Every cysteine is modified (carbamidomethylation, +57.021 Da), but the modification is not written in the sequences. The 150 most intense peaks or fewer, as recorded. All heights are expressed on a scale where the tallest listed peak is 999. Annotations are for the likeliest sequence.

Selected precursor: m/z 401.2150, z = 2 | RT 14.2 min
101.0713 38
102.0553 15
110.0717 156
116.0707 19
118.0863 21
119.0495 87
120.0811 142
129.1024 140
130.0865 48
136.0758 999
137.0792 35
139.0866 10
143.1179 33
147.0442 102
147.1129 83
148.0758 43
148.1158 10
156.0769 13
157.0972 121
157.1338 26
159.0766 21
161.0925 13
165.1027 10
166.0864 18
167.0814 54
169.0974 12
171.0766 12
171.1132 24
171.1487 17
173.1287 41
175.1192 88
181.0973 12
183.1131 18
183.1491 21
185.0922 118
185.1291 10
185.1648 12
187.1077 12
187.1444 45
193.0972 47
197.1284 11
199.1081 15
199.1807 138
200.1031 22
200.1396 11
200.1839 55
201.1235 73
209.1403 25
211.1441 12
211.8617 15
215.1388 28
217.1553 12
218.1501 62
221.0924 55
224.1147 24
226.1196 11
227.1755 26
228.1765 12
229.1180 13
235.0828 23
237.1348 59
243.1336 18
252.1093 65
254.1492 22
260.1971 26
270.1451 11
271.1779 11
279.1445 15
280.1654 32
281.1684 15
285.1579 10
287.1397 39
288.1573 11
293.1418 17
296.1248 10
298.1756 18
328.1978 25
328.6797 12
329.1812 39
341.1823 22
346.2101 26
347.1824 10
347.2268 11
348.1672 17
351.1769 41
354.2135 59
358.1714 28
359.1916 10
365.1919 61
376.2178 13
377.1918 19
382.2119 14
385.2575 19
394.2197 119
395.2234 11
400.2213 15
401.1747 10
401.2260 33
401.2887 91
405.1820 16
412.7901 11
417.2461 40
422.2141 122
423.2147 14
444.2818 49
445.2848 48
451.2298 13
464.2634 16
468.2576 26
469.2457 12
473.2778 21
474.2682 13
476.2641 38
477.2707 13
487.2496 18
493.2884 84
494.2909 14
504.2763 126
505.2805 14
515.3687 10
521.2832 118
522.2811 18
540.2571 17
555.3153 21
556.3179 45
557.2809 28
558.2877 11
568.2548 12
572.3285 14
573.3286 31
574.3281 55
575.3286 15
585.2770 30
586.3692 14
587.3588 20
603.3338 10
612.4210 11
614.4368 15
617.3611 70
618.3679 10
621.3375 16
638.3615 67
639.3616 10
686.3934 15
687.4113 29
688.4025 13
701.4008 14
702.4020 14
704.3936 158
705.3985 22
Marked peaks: 118.0863 (y1 +V) | 217.1553 (y2 +V) | 354.2135 (y3 +H) | 468.2576 (y4 +N) | 638.3615 (y6 +GL) | 221.0924 (b2 +YG) | 585.2770 (b5 +LNH) | 293.1418 (b5²⁺) | 451.2298 (y4-NH3) | 226.1196 (y4-NH3²⁺) | 621.3375 (y6-NH3) | 568.2548 (b5-NH3) | 193.0972 (a2) | 557.2809 (a5) | 285.1579 (internal GLN) | 351.1769 (internal NHV) | 365.1919 (internal LNH) | 422.2141 (internal GLNH) | 464.2634 (internal LNHV) | 110.0717 (immonium H) | 136.0758 (immonium Y) | 137.0792 (immonium Y M+1) | 423.2147 (internal GLNH M+1) | 558.2877 (a5 M+1) | 639.3616 (y6 M+1)
Peptide call: YGLNHVV
Est. probability: 0.85
Modifications: none | Formula: C37H56N10O10 | Mass error: -3.3 ppm | Share of listed intensity explained: 31% | Cleavages seen: 6 of 6 | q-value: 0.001 | Measured neutral mass: 800.415 Da | Residues the ladder does not order: none

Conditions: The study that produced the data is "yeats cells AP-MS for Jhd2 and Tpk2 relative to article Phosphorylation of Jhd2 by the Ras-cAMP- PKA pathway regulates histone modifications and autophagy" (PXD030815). The specimen is from Saccharomyces cerevisiae. The sample: material: affinity-purified protein complexes from cell lysate; medium: YPD rich medium; time: grown to OD600 1.0; extract: anti-FLAG or IgG bead affinity purification, on-bead trypsin digest. Proteolytic enzyme: trypsin. Fragmentation: HCD; instrument: Q Exactive HF.